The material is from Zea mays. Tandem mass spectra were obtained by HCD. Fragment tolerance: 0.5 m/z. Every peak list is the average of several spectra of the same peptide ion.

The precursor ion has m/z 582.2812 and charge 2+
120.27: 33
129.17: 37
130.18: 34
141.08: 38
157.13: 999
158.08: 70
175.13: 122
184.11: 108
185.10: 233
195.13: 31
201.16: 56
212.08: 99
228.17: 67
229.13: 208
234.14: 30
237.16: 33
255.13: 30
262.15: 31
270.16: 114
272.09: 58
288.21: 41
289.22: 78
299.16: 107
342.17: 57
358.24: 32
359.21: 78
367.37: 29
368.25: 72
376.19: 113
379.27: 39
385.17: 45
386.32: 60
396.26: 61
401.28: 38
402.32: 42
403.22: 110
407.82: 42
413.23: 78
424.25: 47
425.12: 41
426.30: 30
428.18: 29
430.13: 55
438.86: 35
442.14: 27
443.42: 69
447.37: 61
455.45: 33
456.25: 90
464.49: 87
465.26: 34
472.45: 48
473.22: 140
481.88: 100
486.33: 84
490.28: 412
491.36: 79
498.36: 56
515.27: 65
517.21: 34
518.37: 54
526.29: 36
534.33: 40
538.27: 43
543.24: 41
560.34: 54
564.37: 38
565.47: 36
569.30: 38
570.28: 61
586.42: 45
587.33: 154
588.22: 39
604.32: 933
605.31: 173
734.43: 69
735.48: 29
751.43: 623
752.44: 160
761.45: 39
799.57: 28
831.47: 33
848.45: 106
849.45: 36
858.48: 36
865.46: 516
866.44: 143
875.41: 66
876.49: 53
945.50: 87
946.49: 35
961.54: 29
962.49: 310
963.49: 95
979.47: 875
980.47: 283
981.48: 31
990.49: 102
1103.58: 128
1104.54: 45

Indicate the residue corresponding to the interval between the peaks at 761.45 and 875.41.
The match is asparagine (N): gap 113.96, residue mass 114.04.

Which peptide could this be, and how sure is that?
#1 AINNFNSNNR [0.99]

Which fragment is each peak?
175.13  y1 +R
289.22  y2 +N
403.22  y3 +N
490.28  y4 +S
604.32  y5 +N
751.43  y6 +F
376.19  y6^2+
865.46  y7 +N
979.47  y8 +N
185.10  b2 +AI
299.16  b3 +N
413.23  b4 +N
560.34  b5 +F
761.45  b7 +NS
875.41  b8 +N
473.22  y4-NH3
587.33  y5-NH3
848.45  y7-NH3
396.26  b4-NH3
543.24  b5-NH3
858.48  b8-NH3
157.13  a2
491.36  y4 isotope
588.22  y5-NH3 isotope
605.31  y5 isotope
752.44  y6 isotope
849.45  y7-NH3 isotope
866.44  y7 isotope
980.47  y8 isotope

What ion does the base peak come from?
The peak at m/z 157.13 is the ion a2, which here means the first 2 residues (AI), charge 1+, minus CO.

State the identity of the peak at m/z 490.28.
Peak m/z 490.28 -> y4: the last 4 residues (SNNR), charge 1+.

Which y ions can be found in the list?
y1, y2, y3, y4, y5, y6, y7 and y8.